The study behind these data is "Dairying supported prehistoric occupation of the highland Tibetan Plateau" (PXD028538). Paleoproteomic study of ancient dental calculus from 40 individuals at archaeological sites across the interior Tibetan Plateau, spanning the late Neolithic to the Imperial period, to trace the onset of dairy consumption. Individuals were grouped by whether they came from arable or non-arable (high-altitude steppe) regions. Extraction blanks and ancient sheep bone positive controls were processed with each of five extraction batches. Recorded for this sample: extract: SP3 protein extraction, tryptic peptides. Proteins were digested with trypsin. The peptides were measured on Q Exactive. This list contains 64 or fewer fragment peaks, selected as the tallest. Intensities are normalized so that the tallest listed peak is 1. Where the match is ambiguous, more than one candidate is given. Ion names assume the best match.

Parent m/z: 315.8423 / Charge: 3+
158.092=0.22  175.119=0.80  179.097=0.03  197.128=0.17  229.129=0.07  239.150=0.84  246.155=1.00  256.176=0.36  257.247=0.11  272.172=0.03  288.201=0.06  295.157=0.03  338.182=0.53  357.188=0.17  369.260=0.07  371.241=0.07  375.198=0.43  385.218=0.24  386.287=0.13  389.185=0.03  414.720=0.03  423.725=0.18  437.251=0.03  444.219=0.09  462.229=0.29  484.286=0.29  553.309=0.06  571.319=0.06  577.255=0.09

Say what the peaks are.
{"158.09": "y1-NH3", "175.12": "y1", "179.10": "y3-H2O(2+)", "229.13": "y2-NH3", "239.15": "b2-NH3", "246.16": "y2", "256.18": "b2", "357.19": "y3-H2O", "369.26": "b3", "375.20": "y3", "385.22": "internal RLN[+0.9840]", "414.72": "y7-H2O(2+)", "423.73": "y7(2+)", "444.22": "y4-H2O", "462.23": "y4", "484.29": "b4", "553.31": "b5-H2O", "571.32": "b5", "577.26": "y5"}

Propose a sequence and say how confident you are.
VRLN[+0.9840]SEAR
How sure: secure, 99%

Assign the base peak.
m/z 246.155 is labelled y2, which refers to the last 2 residues (AR), charge 1+.